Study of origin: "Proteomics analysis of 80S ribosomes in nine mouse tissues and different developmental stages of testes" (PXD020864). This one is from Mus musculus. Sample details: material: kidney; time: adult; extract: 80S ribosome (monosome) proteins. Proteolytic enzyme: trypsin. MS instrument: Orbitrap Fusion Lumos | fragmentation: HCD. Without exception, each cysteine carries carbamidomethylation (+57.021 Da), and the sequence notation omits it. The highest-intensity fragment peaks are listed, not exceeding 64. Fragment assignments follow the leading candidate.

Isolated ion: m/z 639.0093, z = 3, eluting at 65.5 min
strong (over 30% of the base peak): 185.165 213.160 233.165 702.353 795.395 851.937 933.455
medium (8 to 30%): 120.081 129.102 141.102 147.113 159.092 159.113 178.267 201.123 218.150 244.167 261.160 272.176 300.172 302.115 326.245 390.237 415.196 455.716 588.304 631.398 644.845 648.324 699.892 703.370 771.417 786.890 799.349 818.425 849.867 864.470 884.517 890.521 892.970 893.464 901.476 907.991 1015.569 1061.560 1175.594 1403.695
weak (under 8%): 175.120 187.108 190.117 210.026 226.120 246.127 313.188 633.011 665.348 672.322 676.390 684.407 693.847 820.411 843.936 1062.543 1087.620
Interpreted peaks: 147.113 is y1 +K | 218.150 is y2 +A | 390.237 is y4 +TA | 648.324 is y6 +EE | 818.425 is y8 +GI | 933.455 is y9 +N(deam) | 1061.560 is y10 +K | 1175.594 is y11 +N | 588.304 is y11²⁺ | 644.845 is y12²⁺ +I | 1403.695 is y13 +D | 702.353 is y13²⁺ | 795.395 is y14²⁺ +W | 851.937 is y15²⁺ +L | 901.476 is y16²⁺ +V | 213.160 is b2 +LV | 326.245 is b3 +L | 129.102 is y1-H2O | 201.123 is y2-NH3 | 187.108 is y4-NH3²⁺ | 693.847 is y13-NH3²⁺ | 786.890 is y14-NH3²⁺ | 892.970 is y16-NH3²⁺ | 185.165 is a2 | 633.011 is prec-H2O³⁺ | 272.176 is internal-LW-CO | 300.172 is internal-LW | 302.115 is internal-WD | 415.196 is internal-LWD | 159.092 is imm. W | 893.464 is y16-NH3²⁺ M+1
Best match: LVLWDINKN(deam)GIEETAAK
Conf.: 0.99
Modified residues: deamidation on N9
Monoisotopic mass: 1914.0098 Da
Precursor error: -2.0 ppm
Backbone bonds with an ion: 13 of 16
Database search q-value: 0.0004
Species: Mus musculus
Residues the ladder does not order: G10-I11, T14-A15